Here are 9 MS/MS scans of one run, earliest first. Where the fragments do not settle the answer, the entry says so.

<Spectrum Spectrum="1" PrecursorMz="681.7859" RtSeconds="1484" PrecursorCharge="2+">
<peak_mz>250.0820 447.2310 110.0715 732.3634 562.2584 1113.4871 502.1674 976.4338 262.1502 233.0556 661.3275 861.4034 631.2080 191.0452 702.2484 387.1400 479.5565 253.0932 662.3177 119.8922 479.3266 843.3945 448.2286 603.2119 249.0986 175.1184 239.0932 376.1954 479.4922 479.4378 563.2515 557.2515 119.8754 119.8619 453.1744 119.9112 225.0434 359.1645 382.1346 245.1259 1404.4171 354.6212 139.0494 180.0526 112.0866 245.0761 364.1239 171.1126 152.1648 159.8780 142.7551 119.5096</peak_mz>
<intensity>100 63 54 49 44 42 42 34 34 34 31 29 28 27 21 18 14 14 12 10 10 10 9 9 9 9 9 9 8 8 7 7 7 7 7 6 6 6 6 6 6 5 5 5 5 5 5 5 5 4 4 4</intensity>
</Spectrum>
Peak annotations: -
ID: no confident match

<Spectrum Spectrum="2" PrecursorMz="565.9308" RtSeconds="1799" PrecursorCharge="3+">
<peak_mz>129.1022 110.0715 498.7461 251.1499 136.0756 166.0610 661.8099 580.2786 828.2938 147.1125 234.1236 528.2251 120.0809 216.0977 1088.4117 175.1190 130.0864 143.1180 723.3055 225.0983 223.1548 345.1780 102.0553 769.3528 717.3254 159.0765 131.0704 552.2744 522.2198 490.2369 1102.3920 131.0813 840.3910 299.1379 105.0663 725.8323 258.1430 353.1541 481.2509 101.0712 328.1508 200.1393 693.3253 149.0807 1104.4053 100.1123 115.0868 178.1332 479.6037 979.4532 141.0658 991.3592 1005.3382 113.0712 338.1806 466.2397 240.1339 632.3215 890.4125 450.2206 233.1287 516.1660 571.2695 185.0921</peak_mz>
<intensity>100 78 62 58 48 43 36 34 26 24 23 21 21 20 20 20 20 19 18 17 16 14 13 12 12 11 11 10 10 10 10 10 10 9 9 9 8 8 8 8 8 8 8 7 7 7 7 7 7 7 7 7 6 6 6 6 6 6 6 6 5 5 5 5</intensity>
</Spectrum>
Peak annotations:
y9++	498.7461
imm. Y	136.0756
y11++	661.8099
y10++	580.2786
y1+	175.1190
y13++	769.3528
y12-NH3++	717.3254
b2+	159.0765
y9-NH3++	490.2369
a2+	131.0813
y12++	725.8323
imm. Q	101.0712
y9-NH3+	979.4532
b2-H2O+	141.0658
y8++	450.2206
y10-H2O++	571.2695
ID: GTSQYYPSYSGSSRR
Conf.: confident, 99%
Alternative assignments: nothing close
Monoisotopic mass: 1694.7649 Da
Residues the ladder does not order: G1-T2, S8-R14

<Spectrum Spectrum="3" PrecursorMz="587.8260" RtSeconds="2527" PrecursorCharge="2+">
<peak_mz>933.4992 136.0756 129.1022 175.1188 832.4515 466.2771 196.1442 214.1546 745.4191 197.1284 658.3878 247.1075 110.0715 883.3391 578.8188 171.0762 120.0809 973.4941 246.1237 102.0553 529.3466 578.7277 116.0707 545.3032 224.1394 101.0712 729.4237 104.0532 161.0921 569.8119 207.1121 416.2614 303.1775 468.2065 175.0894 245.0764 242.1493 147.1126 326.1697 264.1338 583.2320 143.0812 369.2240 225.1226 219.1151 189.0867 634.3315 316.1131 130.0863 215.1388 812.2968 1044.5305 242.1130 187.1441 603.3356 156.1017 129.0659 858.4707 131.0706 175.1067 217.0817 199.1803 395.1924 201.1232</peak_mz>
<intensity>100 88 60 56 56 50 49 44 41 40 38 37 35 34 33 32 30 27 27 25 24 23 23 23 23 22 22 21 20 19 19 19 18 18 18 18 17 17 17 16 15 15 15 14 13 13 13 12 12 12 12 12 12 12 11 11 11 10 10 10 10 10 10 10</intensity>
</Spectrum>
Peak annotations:
y8+	933.4992
y1+	175.1188
y7+	832.4515
a2+	214.1546
y6+	745.4191
y5+	658.3878
precursor-H2O++	578.8188
imm. E	102.0553
y4+	529.3466
b2-H2O+	224.1394
a1+	101.0712
y3+	416.2614
y2+	303.1775
b2+	242.1493
b3-NH3+	326.1697
b2-NH3+	225.1226
ID: QLTSSELLQR
Conf.: confident, 99%
Alternative assignments: nothing close
Monoisotopic mass: 1173.6354 Da
Residues the ladder does not order: Q1-L2
Further peaks fit a co-eluting peptide: MADEAILQER [z=2] - y4+ 545.3032, y6+ 729.4237, y7+ 858.4707, y8+ 973.4941, y9+ 1044.5305

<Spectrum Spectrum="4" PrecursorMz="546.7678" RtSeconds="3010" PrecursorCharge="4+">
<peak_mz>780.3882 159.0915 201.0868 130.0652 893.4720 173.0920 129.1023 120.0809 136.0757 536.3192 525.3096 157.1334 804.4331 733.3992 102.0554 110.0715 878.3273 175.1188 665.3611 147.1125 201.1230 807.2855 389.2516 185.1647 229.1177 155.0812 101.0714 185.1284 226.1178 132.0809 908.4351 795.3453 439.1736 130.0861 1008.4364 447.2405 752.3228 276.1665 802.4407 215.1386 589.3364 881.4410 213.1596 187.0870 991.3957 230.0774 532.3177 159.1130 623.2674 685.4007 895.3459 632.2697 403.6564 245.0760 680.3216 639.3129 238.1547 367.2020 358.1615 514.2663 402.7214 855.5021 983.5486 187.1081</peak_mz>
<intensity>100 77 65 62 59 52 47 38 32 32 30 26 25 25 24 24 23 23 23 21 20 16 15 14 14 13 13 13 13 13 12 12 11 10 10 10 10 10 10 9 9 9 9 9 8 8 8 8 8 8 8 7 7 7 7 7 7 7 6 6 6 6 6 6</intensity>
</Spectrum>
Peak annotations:
imm. W	159.0915
y1-H2O+	129.1023
y7+	804.4331
y6+	733.3992
imm. E	102.0554
imm. H	110.0715
b8-NH3+	878.3273
y1+	147.1125
b7-NH3+	807.2855
y3+	389.2516
a1+	101.0714
b8-H2O++	439.1736
y1-NH3+	130.0861
b9+	1008.4364
b8+	895.3459
b11-H2O++	632.2697
b7-H2O++	403.6564
y6++	367.2020
y7++	402.7214
ID: QEQAHDDAIWSVAWGTNKK
Conf.: fairly confident, 90%
Alternative assignments: nothing close
Monoisotopic mass: 2183.0396 Da
Residues the ladder does not order: Q1-A8, W10-V12, W14-T16, N17-K18

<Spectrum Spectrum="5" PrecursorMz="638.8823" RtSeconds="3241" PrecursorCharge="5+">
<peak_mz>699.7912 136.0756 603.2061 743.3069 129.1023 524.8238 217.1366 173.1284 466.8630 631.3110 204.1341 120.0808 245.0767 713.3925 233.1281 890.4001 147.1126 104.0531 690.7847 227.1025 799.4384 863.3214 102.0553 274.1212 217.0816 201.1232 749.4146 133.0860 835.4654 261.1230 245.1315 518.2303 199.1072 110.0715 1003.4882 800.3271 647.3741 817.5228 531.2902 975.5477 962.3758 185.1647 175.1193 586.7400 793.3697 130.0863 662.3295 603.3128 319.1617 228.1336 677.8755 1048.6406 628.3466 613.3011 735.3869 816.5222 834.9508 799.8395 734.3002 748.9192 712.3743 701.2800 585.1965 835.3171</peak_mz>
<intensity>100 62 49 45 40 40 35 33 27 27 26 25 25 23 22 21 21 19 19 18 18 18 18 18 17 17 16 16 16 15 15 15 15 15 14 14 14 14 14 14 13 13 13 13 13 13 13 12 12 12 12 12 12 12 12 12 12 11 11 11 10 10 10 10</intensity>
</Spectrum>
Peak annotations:
y12++	699.7912
imm. Y	136.0756
internal PEM[+15.9949]ND	603.2061
y13++	743.3069
y1-H2O+	129.1023
a2+	217.1366
y12+++	466.8630
b6+	631.3110
y2+	204.1341
y1+	147.1126
imm. M	104.0531
y12-H2O++	690.7847
imm. E	102.0553
b2+	245.1315
b5+	518.2303
imm. H	110.0715
y10++	586.7400
y1-NH3+	130.0863
a6+	603.3128
y3+	319.1617
b6-H2O+	613.3011
y13-H2O++	734.3002
y6+	712.3743
ID: MLESGLPEM[+15.9949]NDPYVLSPEDDDDHQKDGK
Conf.: fairly confident, 90%
Alternative assignments: nothing close
Monoisotopic mass: 3189.3754 Da
Residues the ladder does not order: M1-L2, E3-G5, P7-L15, P17-E18, H23-K25

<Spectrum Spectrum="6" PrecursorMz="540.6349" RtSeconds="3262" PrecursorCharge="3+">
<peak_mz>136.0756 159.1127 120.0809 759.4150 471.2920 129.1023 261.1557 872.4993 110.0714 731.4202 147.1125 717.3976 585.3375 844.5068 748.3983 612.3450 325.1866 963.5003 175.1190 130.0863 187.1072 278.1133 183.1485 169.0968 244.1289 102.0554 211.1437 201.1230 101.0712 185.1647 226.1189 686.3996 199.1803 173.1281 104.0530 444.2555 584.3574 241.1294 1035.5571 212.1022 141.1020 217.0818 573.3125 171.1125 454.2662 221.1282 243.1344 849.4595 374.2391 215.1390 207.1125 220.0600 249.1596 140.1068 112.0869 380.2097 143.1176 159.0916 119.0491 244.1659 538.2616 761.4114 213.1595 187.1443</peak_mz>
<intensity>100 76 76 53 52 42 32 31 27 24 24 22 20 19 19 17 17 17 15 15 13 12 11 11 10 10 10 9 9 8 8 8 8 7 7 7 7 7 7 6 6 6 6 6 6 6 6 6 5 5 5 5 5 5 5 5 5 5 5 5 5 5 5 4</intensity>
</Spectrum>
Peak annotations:
imm. Y	136.0756
a2+	159.1127
imm. F	120.0809
b7+	759.4150
y4+	471.2920
y1-H2O+	129.1023
y2+	261.1557
b8+	872.4993
a7+	731.4202
y1+	147.1125
y12++	717.3976
y5+	585.3375
a8+	844.5068
y6+	748.3983
b6+	612.3450
internal NPL	325.1866
y1-NH3+	130.0863
b2+	187.1072
internal YN	278.1133
internal PL-CO	183.1485
b2-H2O+	169.0968
y2-NH3+	244.1289
internal PL	211.1437
internal VT	201.1230
internal VT-CO	173.1281
b4+	444.2555
b9+	1035.5571
internal NP	212.1022
y4-NH3+	454.2662
y3+	374.2391
imm. R-NH3	112.0869
b7++	380.2097
internal FLYN	538.2616
ID: SVTRPAFLYNPLNK
Conf.: confident, 99%
Alternative assignments: nothing close
Monoisotopic mass: 1618.8831 Da
Residues the ladder does not order: S1-V2, T3-R4, P5-A6

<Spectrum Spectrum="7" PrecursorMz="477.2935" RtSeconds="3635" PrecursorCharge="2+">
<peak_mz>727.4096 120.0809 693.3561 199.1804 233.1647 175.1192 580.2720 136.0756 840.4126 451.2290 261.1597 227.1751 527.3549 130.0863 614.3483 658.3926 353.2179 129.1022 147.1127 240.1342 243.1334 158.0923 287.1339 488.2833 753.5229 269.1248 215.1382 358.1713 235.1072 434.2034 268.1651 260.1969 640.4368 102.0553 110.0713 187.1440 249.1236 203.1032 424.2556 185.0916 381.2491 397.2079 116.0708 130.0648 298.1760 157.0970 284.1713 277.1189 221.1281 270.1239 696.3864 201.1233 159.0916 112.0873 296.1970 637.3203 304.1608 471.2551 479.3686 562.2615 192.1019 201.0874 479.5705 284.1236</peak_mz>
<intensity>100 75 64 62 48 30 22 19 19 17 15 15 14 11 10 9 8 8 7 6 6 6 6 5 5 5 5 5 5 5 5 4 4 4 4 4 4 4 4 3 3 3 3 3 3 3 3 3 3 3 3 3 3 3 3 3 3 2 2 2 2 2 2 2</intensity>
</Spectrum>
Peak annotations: -
ID: no peptide assigned

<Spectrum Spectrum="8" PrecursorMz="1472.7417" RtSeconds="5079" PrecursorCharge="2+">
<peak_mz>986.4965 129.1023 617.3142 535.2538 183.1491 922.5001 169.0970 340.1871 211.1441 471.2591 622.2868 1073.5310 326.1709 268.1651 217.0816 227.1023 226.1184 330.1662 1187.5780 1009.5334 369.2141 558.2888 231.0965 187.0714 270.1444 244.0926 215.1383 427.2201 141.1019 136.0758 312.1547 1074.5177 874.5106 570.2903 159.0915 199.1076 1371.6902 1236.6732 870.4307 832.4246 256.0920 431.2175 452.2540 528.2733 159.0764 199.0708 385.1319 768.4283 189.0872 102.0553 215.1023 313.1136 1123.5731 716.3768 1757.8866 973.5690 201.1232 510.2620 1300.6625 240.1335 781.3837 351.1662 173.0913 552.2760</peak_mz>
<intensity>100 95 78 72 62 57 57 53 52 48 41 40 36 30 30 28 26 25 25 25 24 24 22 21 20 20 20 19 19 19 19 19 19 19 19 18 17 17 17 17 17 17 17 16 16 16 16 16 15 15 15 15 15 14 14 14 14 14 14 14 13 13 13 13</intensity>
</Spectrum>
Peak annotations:
y10+	986.4965
y1-H2O+	129.1023
y5+	535.2538
y10-CH4SO+	922.5001
y5-CH4SO+	471.2591
y6+	622.2868
y11+	1073.5310
internal GPL	268.1651
y12+	1187.5780
y11-CH4SO+	1009.5334
y6-CH4SO+	558.2888
b2+	187.0714
b3+	244.0926
b12+	1074.5177
b7+	570.2903
y14+	1371.6902
b10+	870.4307
y8+	832.4246
a2+	159.0764
y8-CH4SO+	768.4283
imm. E	102.0553
y12-CH4SO+	1123.5731
b19+	1757.8866
y13+	1300.6625
b9-H2O+	781.3837
y3+	351.1662
b7-H2O+	552.2760
ID: DAGVGGLTQAGFLSGELALNSPGPLSPSGM[+15.9949]K
Conf.: confident, 99%
Alternative assignments: nothing close
Monoisotopic mass: 2943.4648 Da
Residues the ladder does not order: D1-A2, V4-L7, T8-A10, G11-F12, L13-L17, P22-G23, P24-L25, P27-S28, G29-K31

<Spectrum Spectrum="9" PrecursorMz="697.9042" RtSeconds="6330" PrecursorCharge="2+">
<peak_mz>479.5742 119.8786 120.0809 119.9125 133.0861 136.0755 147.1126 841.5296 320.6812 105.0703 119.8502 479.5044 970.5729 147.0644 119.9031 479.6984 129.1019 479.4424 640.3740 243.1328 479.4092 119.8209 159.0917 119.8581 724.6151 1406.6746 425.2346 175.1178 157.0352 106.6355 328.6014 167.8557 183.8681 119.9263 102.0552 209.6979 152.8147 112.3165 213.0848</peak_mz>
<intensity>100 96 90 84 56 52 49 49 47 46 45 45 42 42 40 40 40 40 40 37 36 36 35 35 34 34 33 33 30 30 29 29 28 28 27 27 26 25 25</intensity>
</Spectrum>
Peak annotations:
y7+	841.5296
y8+	970.5729
y5-NH3+	640.3740
b4+	425.2346
y1+	175.1178
imm. E	102.0552
b2+	213.0848
ID: [-17.0265]-QTVLEALQQLIR
Conf.: tentative, 55%
Alternative assignments: PDIVTPNGLNVKK (doubtful, 10%)
The fragments do not clearly separate these candidates.

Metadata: Sample from Homo sapiens. Digested with trypsin. Fragment spectra were generated by HCD and measured on Q Exactive.